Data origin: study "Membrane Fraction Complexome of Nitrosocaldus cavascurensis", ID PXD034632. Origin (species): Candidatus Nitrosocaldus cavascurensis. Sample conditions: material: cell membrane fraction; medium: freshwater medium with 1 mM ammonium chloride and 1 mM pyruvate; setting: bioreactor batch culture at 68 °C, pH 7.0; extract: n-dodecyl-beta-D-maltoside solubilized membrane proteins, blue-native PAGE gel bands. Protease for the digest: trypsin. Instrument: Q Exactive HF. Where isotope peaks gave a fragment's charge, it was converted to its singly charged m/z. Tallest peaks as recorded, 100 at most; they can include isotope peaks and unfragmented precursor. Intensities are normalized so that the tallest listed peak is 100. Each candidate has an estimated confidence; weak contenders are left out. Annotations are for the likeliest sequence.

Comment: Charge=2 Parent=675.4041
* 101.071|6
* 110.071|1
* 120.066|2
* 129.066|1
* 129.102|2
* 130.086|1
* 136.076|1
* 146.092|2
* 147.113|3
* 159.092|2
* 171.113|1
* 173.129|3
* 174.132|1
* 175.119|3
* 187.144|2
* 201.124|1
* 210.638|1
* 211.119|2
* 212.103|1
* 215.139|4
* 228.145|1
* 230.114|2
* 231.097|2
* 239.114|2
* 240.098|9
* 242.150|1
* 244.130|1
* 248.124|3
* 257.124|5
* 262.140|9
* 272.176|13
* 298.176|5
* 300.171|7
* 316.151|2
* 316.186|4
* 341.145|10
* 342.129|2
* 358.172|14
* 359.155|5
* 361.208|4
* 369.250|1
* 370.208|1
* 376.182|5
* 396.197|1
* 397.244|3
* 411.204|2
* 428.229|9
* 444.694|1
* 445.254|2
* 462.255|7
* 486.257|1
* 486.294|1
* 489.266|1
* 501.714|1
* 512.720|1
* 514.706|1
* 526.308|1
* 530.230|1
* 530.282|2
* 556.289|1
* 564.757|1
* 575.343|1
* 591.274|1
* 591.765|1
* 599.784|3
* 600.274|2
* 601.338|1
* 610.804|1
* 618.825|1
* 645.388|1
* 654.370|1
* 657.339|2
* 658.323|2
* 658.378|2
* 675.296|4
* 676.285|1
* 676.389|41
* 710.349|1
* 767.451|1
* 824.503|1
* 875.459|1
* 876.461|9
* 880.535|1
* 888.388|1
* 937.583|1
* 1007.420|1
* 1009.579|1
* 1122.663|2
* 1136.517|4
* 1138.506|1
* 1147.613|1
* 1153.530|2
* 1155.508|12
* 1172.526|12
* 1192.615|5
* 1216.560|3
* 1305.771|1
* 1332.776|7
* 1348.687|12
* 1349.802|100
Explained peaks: 175.12 y1; 526.31 y4; 654.37 y5; 767.45 y6; 880.54 y7; 1009.58 y8; 1122.66 y9; 228.15 b2; 824.50 b7; 937.58 b8; 396.20 y3-NH3; 211.12 b2-NH3; 1349.80 p; 101.07 imm(Q); 110.07 imm(H)
Putative IDs: {"ARLEILQIHTR": "high"}
PTMs: none; Molecular formula: C59H104N20O16; Error: -0.2 ppm; Share of listed intensity explained: 29%; Cleavages seen: 8 of 10; Source protein: Cell division cycle protein 48 homolog AF_1297 (NCAV_1715, A0A2K5ATA1); Residues: 350-360; Taxon: Candidatus Nitrosocaldus